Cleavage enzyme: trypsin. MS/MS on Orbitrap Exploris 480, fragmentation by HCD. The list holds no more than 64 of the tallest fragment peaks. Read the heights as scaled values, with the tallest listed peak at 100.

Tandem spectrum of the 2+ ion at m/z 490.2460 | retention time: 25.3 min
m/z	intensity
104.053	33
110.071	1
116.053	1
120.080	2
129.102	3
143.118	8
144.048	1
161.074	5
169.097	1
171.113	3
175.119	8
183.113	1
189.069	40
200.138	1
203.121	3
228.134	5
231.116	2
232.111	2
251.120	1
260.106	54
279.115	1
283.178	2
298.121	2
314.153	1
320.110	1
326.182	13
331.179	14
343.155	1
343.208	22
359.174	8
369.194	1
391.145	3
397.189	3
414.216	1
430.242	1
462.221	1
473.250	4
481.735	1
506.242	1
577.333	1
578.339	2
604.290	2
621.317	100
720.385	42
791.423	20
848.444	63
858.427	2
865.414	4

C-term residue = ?
Arginine, symbol R.

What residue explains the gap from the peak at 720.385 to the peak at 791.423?
Gap: 71.038 | Match: alanine (A) | Residue mass: 71.037

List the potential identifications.
MGAVMFPAR
Match probability: 0.99

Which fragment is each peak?
y5 at 621.317 | y8 at 848.444 | b3 at 260.106 | y6 at 720.385 | b2 at 189.069 | imm. M at 104.053 | y3 at 343.208 | y7 at 791.423 | a4 at 331.179 | y3-NH3 at 326.182 | y1 at 175.119 | AV-CO internal at 143.118 | b4 at 359.174 | GAV internal at 228.134 | a2 at 161.074 | y4-NH3 at 473.250 | AV internal at 171.113 | VM-CO internal at 203.121 | VM internal at 231.116 | a3 at 232.111 | y5-NH3 at 604.290 | imm. F at 120.080 | MF internal at 279.115 | parent-NH3++ at 481.735 | MF-CO internal at 251.120 | PA internal at 169.097

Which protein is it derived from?
Glutamate--tRNA ligase (gltX, B2UN91), residues 391 to 399.

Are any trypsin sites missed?
No missed sites.

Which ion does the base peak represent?
The ion at m/z 621.317 is y5, corresponding to the last 5 residues (MFPAR), charge 1+.